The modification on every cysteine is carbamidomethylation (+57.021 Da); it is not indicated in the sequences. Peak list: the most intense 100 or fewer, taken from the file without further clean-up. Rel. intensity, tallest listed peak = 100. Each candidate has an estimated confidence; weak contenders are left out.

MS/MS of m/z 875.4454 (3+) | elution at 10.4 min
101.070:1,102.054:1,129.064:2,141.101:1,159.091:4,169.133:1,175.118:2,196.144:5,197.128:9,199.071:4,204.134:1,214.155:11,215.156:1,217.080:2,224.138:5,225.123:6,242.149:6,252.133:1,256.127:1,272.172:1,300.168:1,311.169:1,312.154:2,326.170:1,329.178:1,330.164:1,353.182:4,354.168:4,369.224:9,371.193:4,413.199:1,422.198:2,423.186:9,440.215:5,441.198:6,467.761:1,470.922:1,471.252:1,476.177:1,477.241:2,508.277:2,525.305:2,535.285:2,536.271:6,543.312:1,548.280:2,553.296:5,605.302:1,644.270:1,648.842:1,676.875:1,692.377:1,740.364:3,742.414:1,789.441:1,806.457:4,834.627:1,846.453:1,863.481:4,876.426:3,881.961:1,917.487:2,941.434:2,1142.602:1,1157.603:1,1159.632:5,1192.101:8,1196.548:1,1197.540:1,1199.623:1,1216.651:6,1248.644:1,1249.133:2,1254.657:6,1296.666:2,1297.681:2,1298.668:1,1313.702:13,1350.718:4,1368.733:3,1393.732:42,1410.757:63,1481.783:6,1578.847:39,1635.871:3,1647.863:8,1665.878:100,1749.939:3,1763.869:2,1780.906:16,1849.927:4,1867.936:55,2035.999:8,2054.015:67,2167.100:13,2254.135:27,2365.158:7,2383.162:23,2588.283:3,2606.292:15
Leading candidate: QLESLWSDSPAPPGPQAGPPSRPPR (high, 99%)
Modifications: none | Elemental formula: C116H178N34O36 | Calculated mass: 2623.3143 Da | Precursor error: +0.0 ppm | Matched intensity: 86%
Peak annotations:
* 101.070 = a1
* 102.054 = immonium E
* 129.064 = int. AG
* 159.091 = immonium W
* 175.118 = y1
* 199.071 = int. ES-H2O
* 214.155 = a2
* 215.156 = a2 iso1
* 217.080 = int. ES
* 224.138 = b2-H2O
* 225.123 = b2-NH3
* 242.149 = b2
* 252.133 = int. PPG
* 256.127 = int. SPA
* 272.172 = y2
* 300.168 = int. LW
* 312.154 = int. LES-H2O
* 330.164 = int. LES
* 353.182 = b3-H2O
* 354.168 = b3-NH3
* 369.224 = y3
* 371.193 = b3
* 440.215 = b4-H2O
* 441.198 = b4-NH3
* 467.761 = y9++
* 476.177 = int. WSDS
* 477.241 = int. PPGPQ
* 548.280 = int. PPGPQA
* 553.296 = b5-H2O
* 648.842 = y13-NH3++
* 692.377 = y6-NH3
* 740.364 = b6-NH3
* 789.441 = y7-NH3
* 806.457 = y7
* 846.453 = y8-NH3
* 863.481 = y8
* 917.487 = y9-NH3
* 941.434 = b8-H2O
* 1142.602 = y11-NH3
* 1159.632 = y11
* 1192.101 = y23++
* 1196.548 = b11-H2O
* 1199.623 = y12-NH3
* 1216.651 = y12
* 1248.644 = y24++
* 1296.666 = y13-NH3
* 1313.702 = y13
* 1393.732 = y14-NH3
* 1410.757 = y14
* 1481.783 = y15
* 1578.847 = y16
* 1647.863 = y17-H2O
* 1665.878 = y17
* 1763.869 = y18-NH3
* 1780.906 = y18
* 1849.927 = y19-H2O
* 1867.936 = y19
* 2035.999 = y20-H2O
* 2054.015 = y20
* 2167.100 = y21
* 2254.135 = y22
* 2365.158 = y23-H2O
* 2383.162 = y23

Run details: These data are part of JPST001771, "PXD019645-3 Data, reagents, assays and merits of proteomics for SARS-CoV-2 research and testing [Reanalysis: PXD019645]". Experimental condition: material: cells. Enzyme: trypsin. The peptides were measured on Orbitrap Fusion Lumos.